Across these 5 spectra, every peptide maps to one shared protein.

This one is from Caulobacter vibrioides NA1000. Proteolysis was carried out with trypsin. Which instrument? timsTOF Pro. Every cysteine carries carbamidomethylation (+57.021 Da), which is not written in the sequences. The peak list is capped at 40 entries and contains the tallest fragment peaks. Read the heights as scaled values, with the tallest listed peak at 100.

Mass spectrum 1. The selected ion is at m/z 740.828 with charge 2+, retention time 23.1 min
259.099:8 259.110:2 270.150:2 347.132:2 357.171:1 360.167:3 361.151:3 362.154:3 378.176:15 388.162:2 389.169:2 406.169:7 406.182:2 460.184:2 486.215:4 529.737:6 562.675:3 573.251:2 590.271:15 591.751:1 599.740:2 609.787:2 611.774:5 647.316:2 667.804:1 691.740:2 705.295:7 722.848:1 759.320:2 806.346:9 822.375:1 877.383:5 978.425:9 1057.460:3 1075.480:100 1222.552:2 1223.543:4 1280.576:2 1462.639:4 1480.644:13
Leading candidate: SNGFPTATDPCSAR
Conf.: secure
Explained peaks:
259.099 8 b3
259.110 2 none
270.150 2 none
347.132 2 none
357.171 1 none
360.167 3 none
361.151 3 none
362.154 3 none
378.176 15 a4
388.162 2 b4-H2O
389.169 2 none
406.169 7 b4
406.182 2 none
460.184 2 none
486.215 4 internal-PTATD
529.737 6 y10-NH3++
562.675 3 none
573.251 2 y5-NH3
590.271 15 y5
591.751 1 none
599.740 2 none
609.787 2 none
611.774 5 y11++
647.316 2 none
667.804 1 none
691.740 2 none
705.295 7 y6
722.848 1 none
759.320 2 b8-NH3
806.346 9 y7
822.375 1 none
877.383 5 y8
978.425 9 y9
1057.460 3 y10-H2O
1075.480 100 y10
1222.552 2 y11
1223.543 4 none
1280.576 2 none
1462.639 4 none
1480.644 13 prec

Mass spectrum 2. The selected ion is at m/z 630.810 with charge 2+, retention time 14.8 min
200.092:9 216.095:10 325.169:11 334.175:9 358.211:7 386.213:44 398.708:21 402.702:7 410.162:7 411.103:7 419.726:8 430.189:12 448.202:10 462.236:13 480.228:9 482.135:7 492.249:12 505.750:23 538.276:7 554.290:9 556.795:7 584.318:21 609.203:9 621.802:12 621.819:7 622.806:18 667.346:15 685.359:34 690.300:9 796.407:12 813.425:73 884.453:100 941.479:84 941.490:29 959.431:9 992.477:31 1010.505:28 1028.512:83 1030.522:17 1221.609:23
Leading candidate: RQTPTTQAGSVD
Conf.: secure
Explained peaks:
200.092 9 none
216.095 10 none
325.169 11 none
334.175 9 b6-H2O++
358.211 7 none
386.213 44 b3
398.708 21 b7-NH3++
402.702 7 none
410.162 7 none
411.103 7 none
419.726 8 none
430.189 12 y5-H2O
448.202 10 y5
462.236 13 b9-H2O++
480.228 9 none
482.135 7 none
492.249 12 none
505.750 23 b10-H2O++
538.276 7 none
554.290 9 none
556.795 7 none
584.318 21 b5
609.203 9 none
621.802 12 prec-H2O++
621.819 7 none
622.806 18 none
667.346 15 b6-H2O
685.359 34 b6
690.300 9 none
796.407 12 b7-NH3
813.425 73 b7
884.453 100 b8
941.479 84 b9
941.490 29 none
959.431 9 y10-NH3
992.477 31 none
1010.505 28 b10-H2O
1028.512 83 b10
1030.522 17 none
1221.609 23 none

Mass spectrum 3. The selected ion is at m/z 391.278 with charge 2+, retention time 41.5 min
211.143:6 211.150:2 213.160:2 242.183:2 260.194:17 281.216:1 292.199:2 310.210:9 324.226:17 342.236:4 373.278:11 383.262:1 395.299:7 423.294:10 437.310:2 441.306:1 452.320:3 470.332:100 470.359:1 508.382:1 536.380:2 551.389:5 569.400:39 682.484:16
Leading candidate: VLVPLLK
Conf.: secure
Explained peaks:
211.143 6 internal-PL
211.150 2 none
213.160 2 b2
242.183 2 y2-H2O
260.194 17 y2
281.216 1 none
292.199 2 none
310.210 9 internal-LVP
324.226 17 internal-PLL
342.236 4 none
373.278 11 y3
383.262 1 none
395.299 7 none
423.294 10 internal-LVPL
437.310 2 none
441.306 1 none
452.320 3 y4-H2O
470.332 100 y4
470.359 1 none
508.382 1 none
536.380 2 none
551.389 5 none
569.400 39 y5
682.484 16 y6

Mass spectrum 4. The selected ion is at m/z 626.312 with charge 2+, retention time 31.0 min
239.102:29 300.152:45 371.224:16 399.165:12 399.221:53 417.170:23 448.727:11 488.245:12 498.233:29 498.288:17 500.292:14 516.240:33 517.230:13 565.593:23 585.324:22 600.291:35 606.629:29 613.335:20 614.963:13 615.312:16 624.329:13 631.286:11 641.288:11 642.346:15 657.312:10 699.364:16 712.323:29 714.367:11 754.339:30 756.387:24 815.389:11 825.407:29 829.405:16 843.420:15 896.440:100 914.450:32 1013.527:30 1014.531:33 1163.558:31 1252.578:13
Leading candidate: AIDVVSGGGSAVYG
Conf.: secure
Explained peaks:
239.102 29 y2
300.152 45 b3
371.224 16 none
399.165 12 none
399.221 53 b4
417.170 23 none
448.727 11 none
488.245 12 none
498.233 29 none
498.288 17 b5
500.292 14 none
516.240 33 none
517.230 13 none
565.593 23 none
585.324 22 b6
600.291 35 none
606.629 29 none
613.335 20 none
614.963 13 none
615.312 16 none
624.329 13 b7-H2O
631.286 11 none
641.288 11 none
642.346 15 b7
657.312 10 none
699.364 16 b8
712.323 29 none
714.367 11 none
754.339 30 y9
756.387 24 b9
815.389 11 none
825.407 29 b10-H2O
829.405 16 none
843.420 15 b10
896.440 100 b11-H2O
914.450 32 b11
1013.527 30 b12
1014.531 33 b12 iso1
1163.558 31 none
1252.578 13 none

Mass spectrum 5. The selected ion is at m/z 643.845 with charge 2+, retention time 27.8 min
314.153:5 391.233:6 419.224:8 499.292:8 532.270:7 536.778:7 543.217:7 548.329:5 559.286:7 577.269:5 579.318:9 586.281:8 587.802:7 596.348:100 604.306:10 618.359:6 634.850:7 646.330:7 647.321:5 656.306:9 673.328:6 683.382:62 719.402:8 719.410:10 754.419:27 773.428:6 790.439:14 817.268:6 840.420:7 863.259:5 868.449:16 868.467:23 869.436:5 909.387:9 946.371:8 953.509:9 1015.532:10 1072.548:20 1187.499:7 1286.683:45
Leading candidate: LTGFNASPPVAGR
Conf.: secure
Explained peaks:
314.153 5 none
391.233 6 a4
419.224 8 b4
499.292 8 y5
532.270 7 none
536.778 7 y11++
543.217 7 none
548.329 5 none
559.286 7 none
577.269 5 none
579.318 9 y6-NH3
586.281 8 none
587.802 7 none
596.348 100 y6
604.306 10 b6
618.359 6 none
634.850 7 prec-H2O++
646.330 7 none
647.321 5 none
656.306 9 none
673.328 6 b7-H2O
683.382 62 y7
719.402 8 none
719.410 10 none
754.419 27 y8
773.428 6 none
790.439 14 none
817.268 6 none
840.420 7 none
863.259 5 none
868.449 16 none
868.467 23 y9
869.436 5 none
909.387 9 none
946.371 8 none
953.509 9 none
1015.532 10 y10
1072.548 20 y11
1187.499 7 none
1286.683 45 prec

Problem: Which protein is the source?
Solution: TonB-dependent receptor (CCNA_02910, A0A0H3CBS1).

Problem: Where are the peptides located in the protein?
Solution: RQTPTTQAGSVD (121-132), AIDVVSGGGSAVYG (143-156), LTGFNASPPVAGR (571-583), VLVPLLK (593-599), SNGFPTATDPCSAR (663-676).

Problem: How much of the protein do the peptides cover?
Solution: They cover 60 of 979 residues (6%).